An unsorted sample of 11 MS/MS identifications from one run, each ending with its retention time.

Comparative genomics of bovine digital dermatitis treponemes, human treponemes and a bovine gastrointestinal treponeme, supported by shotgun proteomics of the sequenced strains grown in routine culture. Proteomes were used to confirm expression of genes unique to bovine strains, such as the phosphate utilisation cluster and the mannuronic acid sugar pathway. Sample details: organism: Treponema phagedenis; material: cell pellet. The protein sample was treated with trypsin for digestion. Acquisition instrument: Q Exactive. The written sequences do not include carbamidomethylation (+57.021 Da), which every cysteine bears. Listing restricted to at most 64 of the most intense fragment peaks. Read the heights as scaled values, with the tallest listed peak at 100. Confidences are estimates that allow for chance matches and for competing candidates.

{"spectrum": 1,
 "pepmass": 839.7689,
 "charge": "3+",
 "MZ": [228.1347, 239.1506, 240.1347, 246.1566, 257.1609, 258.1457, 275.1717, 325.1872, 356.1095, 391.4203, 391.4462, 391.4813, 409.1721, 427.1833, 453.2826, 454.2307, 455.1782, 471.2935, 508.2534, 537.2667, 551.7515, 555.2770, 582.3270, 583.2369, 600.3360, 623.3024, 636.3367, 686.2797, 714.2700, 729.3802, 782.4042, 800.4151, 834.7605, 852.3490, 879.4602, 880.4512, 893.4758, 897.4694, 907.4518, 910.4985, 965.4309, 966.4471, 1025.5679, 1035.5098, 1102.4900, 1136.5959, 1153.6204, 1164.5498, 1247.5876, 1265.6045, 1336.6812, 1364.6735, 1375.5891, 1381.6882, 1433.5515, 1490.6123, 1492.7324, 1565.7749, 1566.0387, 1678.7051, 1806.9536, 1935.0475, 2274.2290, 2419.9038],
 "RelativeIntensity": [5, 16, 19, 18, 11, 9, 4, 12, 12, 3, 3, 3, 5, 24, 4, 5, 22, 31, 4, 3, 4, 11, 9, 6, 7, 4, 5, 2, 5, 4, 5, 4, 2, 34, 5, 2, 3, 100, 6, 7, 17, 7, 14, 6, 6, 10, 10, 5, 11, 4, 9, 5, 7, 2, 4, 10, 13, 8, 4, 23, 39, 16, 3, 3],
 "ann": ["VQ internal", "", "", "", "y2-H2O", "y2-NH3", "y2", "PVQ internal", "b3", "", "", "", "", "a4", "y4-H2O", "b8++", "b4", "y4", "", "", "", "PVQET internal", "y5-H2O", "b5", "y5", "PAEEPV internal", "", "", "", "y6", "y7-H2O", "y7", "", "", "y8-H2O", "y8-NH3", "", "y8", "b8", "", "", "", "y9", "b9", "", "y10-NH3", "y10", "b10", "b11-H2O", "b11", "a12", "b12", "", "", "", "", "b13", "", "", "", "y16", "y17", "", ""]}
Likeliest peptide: (-17.03)-QDEVQKPVQETVQKPAEEPVQK
Certainty: 99%
RT: 34.1 min

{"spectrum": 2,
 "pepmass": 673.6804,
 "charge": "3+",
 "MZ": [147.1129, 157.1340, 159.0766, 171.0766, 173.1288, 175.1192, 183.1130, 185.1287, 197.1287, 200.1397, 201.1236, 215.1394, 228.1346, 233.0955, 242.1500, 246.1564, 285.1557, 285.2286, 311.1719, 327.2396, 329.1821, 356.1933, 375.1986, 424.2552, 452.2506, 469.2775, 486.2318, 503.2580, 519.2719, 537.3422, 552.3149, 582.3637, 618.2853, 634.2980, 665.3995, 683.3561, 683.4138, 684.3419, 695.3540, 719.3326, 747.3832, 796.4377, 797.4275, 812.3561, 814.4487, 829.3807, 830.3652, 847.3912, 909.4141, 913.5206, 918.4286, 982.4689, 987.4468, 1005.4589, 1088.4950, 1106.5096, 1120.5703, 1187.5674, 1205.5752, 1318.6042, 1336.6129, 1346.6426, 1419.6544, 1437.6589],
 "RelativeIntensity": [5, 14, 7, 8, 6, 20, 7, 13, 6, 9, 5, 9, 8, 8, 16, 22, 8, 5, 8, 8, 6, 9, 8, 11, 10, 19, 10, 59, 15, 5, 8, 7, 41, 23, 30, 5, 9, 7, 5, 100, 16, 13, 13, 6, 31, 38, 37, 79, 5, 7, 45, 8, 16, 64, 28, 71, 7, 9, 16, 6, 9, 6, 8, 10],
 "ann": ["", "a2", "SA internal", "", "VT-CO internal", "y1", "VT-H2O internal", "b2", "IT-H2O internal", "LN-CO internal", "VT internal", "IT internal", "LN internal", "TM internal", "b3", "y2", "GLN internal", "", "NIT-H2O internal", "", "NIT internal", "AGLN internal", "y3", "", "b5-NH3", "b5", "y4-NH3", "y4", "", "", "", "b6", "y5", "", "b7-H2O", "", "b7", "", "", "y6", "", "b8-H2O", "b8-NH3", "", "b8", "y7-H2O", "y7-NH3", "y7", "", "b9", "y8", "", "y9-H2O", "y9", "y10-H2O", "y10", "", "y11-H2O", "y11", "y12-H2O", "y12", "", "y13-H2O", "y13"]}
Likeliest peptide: IAGLNITMVTSAQTDQEAR
Certainty: 99%
RT: 57.3 min

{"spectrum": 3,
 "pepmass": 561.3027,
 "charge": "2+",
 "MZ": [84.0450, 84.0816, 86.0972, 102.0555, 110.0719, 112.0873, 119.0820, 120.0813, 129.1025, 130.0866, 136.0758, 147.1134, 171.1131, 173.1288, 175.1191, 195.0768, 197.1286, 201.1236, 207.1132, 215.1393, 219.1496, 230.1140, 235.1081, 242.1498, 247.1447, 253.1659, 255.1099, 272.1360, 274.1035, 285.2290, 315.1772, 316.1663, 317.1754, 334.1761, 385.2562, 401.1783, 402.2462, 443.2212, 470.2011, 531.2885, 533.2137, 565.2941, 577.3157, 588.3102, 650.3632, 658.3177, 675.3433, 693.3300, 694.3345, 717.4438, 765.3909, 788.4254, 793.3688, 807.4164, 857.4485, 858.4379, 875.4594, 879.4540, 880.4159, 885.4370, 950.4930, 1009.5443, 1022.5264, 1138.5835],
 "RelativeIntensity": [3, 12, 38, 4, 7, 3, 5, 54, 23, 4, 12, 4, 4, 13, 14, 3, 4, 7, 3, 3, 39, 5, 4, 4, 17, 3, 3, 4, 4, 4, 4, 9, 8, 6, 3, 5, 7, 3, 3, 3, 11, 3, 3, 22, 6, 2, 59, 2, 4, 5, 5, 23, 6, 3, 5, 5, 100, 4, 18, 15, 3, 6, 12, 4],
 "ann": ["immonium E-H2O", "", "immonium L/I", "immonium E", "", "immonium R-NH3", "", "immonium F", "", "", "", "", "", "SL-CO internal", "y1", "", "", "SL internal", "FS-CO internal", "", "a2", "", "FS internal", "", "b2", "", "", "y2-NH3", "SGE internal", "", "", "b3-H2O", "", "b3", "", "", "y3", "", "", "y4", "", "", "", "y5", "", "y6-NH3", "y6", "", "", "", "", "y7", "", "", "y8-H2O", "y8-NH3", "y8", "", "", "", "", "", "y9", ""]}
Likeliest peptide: VFSLSGELNR
Certainty: 99%
RT: 48.5 min

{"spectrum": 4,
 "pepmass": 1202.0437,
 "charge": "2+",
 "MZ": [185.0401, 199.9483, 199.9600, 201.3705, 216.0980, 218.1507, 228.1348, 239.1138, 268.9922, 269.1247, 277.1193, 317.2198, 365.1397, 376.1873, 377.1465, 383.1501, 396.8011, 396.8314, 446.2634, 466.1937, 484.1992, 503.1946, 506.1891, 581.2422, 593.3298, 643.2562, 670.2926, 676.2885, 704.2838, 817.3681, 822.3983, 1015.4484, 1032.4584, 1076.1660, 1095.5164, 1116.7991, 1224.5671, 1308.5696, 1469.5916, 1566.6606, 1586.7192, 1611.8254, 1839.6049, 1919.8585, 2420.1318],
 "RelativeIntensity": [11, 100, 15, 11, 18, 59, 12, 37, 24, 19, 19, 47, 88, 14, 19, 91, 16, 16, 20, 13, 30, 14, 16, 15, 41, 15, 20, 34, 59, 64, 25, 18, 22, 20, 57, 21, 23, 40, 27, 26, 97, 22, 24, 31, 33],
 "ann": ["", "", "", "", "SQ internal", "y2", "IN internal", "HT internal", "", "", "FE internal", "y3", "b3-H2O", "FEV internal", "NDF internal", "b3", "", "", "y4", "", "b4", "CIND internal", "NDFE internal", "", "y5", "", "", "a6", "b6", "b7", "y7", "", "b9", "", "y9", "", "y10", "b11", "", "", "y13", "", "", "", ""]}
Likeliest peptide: NMHTGYLSQFECINDFEVAK
Certainty: 99%
RT: 60.5 min

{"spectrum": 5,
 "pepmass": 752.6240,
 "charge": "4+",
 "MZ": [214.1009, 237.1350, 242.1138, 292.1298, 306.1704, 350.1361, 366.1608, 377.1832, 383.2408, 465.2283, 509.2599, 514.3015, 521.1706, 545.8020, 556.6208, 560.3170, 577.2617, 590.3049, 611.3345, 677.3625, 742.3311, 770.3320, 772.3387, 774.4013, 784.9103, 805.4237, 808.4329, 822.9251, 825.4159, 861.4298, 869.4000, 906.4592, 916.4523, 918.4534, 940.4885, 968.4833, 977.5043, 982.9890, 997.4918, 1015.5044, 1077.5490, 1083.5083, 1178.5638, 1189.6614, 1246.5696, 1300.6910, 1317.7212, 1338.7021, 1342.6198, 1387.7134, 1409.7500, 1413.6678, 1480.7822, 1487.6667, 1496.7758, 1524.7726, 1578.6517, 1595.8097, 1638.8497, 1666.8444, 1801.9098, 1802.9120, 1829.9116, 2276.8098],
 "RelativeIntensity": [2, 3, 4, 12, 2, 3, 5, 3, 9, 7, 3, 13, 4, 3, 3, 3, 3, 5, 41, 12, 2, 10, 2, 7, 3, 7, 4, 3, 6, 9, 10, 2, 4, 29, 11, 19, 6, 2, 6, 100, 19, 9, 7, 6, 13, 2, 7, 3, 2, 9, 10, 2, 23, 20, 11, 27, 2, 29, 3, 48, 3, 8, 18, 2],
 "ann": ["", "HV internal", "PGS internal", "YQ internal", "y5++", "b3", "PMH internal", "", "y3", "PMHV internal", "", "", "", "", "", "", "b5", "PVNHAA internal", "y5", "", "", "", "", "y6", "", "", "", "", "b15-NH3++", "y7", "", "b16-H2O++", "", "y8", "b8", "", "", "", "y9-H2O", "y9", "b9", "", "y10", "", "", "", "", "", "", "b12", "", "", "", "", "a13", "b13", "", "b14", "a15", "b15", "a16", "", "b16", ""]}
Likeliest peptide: GEYQVIHLHPVNHAAYYPGSYPMHVK
Certainty: 99%
RT: 48.4 min

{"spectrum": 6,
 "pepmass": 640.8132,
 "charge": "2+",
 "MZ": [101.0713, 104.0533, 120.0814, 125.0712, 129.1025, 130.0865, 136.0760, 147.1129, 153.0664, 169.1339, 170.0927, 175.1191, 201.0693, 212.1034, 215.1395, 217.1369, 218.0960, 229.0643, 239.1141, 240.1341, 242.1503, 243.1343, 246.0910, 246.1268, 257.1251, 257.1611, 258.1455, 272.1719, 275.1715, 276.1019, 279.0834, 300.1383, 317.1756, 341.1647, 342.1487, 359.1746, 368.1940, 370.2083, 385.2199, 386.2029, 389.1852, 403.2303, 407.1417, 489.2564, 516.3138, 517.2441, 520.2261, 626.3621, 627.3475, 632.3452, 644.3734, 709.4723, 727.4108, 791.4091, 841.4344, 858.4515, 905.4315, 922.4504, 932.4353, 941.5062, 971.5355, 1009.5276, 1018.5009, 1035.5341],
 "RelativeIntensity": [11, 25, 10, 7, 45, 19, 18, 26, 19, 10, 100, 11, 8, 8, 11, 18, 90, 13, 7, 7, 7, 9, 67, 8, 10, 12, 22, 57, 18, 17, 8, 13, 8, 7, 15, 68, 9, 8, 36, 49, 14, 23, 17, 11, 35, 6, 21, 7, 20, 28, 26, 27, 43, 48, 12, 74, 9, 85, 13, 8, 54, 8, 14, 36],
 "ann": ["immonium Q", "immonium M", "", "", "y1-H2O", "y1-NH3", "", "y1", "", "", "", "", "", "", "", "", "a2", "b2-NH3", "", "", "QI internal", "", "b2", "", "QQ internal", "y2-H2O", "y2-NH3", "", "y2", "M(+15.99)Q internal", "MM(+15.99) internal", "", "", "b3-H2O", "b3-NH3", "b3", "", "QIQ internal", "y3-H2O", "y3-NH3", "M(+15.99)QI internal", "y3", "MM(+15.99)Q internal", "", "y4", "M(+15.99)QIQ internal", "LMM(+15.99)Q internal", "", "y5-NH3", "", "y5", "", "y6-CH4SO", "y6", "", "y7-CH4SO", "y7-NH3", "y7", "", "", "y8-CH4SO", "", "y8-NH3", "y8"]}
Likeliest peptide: NMLMM(+15.99)QIQQK
Certainty: 98%
RT: 40.9 min

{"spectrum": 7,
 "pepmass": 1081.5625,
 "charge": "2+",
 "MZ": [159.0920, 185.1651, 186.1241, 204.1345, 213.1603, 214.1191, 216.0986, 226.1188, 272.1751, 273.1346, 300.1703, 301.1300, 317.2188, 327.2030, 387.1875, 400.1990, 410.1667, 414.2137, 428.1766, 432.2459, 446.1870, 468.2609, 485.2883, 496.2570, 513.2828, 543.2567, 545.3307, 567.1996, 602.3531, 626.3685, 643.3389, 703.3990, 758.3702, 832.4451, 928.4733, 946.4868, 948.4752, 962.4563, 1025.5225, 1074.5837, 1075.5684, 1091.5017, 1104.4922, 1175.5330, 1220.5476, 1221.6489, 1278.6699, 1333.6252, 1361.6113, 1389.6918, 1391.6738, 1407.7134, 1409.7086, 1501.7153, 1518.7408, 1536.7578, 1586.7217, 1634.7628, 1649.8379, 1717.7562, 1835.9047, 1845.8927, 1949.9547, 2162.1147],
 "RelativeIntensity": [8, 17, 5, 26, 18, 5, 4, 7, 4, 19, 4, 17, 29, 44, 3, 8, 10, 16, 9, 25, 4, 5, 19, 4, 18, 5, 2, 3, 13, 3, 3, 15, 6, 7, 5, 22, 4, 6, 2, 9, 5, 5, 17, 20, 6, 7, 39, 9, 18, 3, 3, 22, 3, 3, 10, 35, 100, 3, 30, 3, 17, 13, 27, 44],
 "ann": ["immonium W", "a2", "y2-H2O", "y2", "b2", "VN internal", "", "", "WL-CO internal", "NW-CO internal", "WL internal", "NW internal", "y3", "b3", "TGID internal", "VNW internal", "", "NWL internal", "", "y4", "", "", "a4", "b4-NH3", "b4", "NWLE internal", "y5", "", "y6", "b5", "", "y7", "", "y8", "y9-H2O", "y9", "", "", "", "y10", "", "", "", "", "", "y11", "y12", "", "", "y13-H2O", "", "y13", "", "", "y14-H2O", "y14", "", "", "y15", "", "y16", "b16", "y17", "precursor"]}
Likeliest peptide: IVNWLEEGFKNETGIDLGK
Certainty: 99%
Probably mixed in: ETNTMPQWAGSCWYYLR/2 at m/z 1081.98, with b4 446.1870, y8 1104.4922, y9 1175.5330, y10 1361.6113, y12 1586.7217, y13 1717.7562
RT: 68.3 min

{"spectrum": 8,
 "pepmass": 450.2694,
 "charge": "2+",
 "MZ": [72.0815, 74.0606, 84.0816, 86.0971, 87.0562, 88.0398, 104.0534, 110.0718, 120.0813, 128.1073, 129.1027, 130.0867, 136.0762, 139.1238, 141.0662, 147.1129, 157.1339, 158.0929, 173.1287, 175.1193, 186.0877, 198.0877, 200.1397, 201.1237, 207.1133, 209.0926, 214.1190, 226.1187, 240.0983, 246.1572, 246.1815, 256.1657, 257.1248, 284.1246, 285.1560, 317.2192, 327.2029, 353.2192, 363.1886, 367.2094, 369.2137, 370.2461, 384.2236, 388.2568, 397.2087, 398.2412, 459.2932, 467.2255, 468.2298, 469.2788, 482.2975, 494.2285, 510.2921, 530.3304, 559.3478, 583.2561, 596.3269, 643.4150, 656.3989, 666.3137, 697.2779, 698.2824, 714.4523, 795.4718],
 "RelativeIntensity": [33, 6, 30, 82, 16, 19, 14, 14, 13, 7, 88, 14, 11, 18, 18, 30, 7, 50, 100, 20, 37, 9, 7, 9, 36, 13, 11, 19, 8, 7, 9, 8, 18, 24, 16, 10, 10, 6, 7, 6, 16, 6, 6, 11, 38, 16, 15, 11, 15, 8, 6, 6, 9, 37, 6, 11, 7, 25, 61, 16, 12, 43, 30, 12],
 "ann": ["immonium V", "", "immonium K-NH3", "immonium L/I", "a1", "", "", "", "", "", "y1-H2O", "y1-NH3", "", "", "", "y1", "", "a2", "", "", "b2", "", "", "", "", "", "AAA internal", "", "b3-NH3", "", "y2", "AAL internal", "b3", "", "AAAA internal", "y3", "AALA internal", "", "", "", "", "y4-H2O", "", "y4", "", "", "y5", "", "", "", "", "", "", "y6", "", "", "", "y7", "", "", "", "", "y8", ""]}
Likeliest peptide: NAALAAAAVK
Certainty: 99%
RT: 27.4 min

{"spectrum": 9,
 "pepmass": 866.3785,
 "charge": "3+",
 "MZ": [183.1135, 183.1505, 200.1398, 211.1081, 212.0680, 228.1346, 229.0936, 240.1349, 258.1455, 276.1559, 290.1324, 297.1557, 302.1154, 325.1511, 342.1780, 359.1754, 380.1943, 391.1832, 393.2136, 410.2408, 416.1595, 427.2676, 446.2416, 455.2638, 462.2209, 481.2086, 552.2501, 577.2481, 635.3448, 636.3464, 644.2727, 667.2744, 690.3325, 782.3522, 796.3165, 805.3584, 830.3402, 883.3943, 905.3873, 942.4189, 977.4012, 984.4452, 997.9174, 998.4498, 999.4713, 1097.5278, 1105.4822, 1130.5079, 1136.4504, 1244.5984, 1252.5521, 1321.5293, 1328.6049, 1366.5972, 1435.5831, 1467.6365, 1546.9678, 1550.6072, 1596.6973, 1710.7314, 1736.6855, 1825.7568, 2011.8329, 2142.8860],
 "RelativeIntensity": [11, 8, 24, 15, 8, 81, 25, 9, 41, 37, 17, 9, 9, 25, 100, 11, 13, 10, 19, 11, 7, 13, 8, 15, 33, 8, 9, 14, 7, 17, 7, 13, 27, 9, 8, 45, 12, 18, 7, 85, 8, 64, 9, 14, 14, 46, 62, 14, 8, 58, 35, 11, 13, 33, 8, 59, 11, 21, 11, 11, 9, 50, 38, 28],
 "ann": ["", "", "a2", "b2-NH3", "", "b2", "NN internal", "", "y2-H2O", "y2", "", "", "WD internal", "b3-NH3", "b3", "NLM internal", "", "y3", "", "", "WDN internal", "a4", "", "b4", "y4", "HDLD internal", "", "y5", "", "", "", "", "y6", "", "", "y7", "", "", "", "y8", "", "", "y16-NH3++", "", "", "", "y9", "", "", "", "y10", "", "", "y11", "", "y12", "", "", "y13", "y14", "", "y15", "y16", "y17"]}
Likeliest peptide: INNLMWDNETNFYHDLDADEK
Certainty: 99%
RT: 62.4 min

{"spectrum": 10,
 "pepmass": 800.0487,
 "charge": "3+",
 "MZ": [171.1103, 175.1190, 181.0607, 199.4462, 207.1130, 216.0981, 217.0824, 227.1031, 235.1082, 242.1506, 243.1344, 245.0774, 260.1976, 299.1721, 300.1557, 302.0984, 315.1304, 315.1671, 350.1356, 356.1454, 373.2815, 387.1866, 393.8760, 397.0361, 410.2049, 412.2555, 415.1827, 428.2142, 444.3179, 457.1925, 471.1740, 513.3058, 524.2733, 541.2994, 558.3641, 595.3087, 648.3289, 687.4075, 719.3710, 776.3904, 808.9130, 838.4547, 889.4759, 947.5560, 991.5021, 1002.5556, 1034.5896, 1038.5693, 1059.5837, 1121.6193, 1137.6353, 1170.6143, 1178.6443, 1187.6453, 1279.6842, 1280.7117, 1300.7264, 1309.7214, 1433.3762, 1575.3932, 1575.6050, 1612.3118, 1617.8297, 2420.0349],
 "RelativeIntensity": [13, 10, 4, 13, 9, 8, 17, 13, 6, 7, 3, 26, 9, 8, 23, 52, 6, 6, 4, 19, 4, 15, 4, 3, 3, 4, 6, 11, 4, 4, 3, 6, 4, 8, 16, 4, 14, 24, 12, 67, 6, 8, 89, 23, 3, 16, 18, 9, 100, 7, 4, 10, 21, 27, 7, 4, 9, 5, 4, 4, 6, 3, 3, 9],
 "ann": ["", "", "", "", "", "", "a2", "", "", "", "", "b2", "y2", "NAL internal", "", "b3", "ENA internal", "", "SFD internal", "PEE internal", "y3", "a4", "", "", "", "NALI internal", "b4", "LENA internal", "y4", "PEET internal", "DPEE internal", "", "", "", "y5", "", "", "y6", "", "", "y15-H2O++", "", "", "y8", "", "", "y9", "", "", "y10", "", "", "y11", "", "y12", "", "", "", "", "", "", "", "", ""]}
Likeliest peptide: DEGISFDPEETGSSFLENALIK
Certainty: 99%
Probably mixed in: VAELQGILGASATVDR/2 at m/z 800.44, with y1 175.1190, b3 300.1557, b5 541.2994, y6 648.3289, y7 719.3710, y8 776.3904, y9 889.4759, y10 1002.5556, y11 1059.5837, y12 1187.6453, y13 1300.7264
RT: 81.1 min

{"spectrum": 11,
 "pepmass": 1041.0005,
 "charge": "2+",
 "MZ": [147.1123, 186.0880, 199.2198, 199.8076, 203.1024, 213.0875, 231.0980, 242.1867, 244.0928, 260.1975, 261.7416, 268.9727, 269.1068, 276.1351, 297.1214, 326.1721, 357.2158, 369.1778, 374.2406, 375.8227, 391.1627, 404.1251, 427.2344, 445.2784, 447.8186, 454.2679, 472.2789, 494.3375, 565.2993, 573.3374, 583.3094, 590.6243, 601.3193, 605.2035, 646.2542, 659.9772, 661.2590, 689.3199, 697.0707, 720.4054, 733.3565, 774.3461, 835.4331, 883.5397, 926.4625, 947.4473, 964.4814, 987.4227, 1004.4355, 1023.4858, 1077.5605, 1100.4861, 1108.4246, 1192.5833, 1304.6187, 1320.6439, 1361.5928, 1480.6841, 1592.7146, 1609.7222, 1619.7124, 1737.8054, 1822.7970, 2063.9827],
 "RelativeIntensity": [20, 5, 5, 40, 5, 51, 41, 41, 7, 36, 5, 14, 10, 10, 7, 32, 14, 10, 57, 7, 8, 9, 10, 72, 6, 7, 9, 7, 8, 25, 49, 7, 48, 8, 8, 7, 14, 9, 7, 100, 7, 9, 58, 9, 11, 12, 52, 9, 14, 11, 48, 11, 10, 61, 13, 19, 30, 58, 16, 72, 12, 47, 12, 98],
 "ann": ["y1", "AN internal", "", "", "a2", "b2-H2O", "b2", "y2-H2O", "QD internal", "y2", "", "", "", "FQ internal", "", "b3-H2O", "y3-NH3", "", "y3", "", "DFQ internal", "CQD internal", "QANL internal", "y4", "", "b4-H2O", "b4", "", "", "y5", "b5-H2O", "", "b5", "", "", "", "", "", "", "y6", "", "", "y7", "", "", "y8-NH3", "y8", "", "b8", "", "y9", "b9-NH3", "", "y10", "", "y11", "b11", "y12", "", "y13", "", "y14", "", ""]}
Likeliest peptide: ETIKECQDLEDFQANLK
Certainty: 99%
RT: 49.1 min